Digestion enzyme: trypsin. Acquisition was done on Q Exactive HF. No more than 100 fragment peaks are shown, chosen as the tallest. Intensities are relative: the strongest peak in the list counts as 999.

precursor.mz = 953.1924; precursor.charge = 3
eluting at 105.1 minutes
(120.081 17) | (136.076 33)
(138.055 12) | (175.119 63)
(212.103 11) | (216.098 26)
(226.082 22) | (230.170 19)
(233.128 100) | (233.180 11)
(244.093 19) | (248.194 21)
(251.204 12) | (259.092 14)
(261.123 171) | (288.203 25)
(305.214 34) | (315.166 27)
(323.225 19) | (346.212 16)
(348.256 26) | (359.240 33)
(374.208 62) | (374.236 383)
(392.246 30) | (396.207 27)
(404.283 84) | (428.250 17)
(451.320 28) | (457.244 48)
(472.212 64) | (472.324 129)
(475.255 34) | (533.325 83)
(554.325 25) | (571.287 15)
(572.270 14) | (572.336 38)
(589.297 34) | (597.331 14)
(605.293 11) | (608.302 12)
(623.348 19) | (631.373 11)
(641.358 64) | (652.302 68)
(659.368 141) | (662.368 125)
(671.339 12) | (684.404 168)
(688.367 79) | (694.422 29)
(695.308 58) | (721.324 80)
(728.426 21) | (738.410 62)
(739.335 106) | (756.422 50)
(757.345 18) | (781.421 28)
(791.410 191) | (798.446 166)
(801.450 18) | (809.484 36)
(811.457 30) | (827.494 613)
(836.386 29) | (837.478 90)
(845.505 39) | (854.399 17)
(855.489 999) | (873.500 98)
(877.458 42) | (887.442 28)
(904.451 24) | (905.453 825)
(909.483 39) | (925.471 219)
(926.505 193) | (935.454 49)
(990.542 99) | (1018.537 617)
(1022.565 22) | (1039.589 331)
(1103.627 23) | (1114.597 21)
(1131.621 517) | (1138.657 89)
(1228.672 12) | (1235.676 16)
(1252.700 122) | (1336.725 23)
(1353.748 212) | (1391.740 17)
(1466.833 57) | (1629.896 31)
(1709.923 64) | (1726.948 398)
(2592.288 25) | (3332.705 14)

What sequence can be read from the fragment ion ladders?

The 3+ precursor at m/z 953.1924 corresponds to a neutral mass of 2856.555 Da.

Take water plus a proton (19.018) as the start and read the y series from the C-terminus:
y1 175.119: +156.101 = R
y2 288.203: +113.084 = L/I
y3 359.240: +71.037 = A
y4 472.324: +113.084 = L/I
y6 684.404: +212.080 = a gap that could be D + P
y7 798.446: +114.042 = N
y8 926.505: +128.059 = Q
y9 1039.589: +113.084 = L/I
y10 1138.657: +99.068 = V
y11 1252.700: +114.043 = N
y12 1353.748: +101.048 = T
y13 1466.833: +113.085 = L/I
y14 1629.896: +163.063 = Y
y15 1726.948: +97.052 = P
End of the y ladder to MH+: 1130.61 = an unread stretch

Start at 1.007 (a proton) and follow the b series from the N-terminus:
b1 404.283: +403.276 = V with the terminal +304.21
b2 533.325: +129.042 = E
b3 662.368: +129.043 = E
b4 791.410: +129.042 = E
b5 905.453: +114.043 = N
b6 1018.537: +113.084 = L/I
b7 1131.621: +113.084 = L/I
b8 1228.672: +97.051 = P
b9 1391.740: +163.068 = Y

That gives (tmtpro)-VEEENLLPYLTNVLQN{212.080}LALR; these steps do not settle the rest. L stands for leucine or isoleucine, which have the same mass.

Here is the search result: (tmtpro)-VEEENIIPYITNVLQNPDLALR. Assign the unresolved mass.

212.080 = PD (calculated 212.080)
Peptide mass: 2856.556 Da (calculated).

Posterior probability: 99%
Peaks accounted for:
136.076 imm Y
175.119 y1
212.103 int. NP
216.098 int. TN
226.082 int. EN-H2O
233.128 int. PY-CO
244.093 int. EN
259.092 int. EE
261.123 int. PY
288.203 y2
305.214 cleaved tag
315.166 int. TNV
359.240 y3
374.208 int. IPY
404.283 b1
428.250 int. ITNV
472.324 y4
475.255 int. PYIT
533.325 b2
589.297 int. PYITN
662.368 b3
684.404 y6
688.367 int. PYITNV
781.421 y7-NH3
791.410 b4
798.446 y7
877.458 a5
887.442 b5-H2O
905.453 b5
909.483 y8-NH3
926.505 y8
990.542 a6
1018.537 b6
1022.565 y9-NH3
1039.589 y9
1103.627 a7
1114.597 b7-NH3
1131.621 b7
1138.657 y10
1228.672 b8
1235.676 y11-NH3
1252.700 y11
1336.725 y12-NH3
1353.748 y12
1391.740 b9
1466.833 y13
1629.896 y14
1709.923 y15-NH3
1726.948 y15